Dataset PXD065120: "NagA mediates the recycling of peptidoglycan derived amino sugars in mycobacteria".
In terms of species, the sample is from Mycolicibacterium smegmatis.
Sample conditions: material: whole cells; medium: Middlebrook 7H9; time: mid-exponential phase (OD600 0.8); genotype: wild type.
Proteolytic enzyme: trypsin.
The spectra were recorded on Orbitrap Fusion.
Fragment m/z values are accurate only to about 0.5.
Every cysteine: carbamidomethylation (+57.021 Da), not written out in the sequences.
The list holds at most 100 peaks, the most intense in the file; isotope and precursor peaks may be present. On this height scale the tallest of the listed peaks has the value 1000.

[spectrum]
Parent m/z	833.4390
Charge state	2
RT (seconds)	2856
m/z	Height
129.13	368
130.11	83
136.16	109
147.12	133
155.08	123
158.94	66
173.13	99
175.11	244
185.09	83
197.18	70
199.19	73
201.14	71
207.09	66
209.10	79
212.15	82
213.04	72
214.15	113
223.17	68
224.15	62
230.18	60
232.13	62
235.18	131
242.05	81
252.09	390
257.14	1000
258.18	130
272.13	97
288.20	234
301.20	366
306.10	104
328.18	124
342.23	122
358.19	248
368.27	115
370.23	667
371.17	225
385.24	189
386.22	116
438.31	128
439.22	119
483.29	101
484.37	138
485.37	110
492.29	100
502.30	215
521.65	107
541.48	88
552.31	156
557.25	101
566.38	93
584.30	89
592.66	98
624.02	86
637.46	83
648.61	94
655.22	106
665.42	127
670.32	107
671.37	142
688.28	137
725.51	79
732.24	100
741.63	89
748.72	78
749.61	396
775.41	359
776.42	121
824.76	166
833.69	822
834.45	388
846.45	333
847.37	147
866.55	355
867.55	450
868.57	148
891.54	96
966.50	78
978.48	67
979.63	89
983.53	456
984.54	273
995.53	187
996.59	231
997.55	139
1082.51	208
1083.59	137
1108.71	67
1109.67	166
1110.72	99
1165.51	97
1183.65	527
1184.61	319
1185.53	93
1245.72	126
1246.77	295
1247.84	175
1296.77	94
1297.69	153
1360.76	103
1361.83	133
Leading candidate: GAQLITVHASWGSGPGK (99%)
Mods: none | Calculated monoisotopic mass: 1664.8635 Da | Precursor error: -0.0 ppm | Share of listed intensity explained: 44% | Bonds covered: 13 of 16 | Residues whose order the peaks leave open: G1-A2, G12-S13, P15-G16
Interpreted peaks:
ion	m/z
y1	147.12
y3	301.20
y4	358.19
y6	502.30
y7	688.28
y8	775.41
y9	846.45
y10	983.53
y10(2+)	492.29
y11	1082.51
y12	1183.65
y13	1296.77
b2	129.13
b3	257.14
b4	370.23
b5	483.29
b6	584.30
b9	891.54
b10	978.48
y7-H2O	670.32
y7-NH3	671.37
y10-NH3	966.50
b6-H2O	566.38
b7-H2O	665.42
a4	342.23
prec-H2O(2+)	824.76
b4 isotope	371.17
y8 isotope	776.42
y9 isotope	847.37
y10 isotope	984.54
y11 isotope	1083.59
y12 isotope	1184.61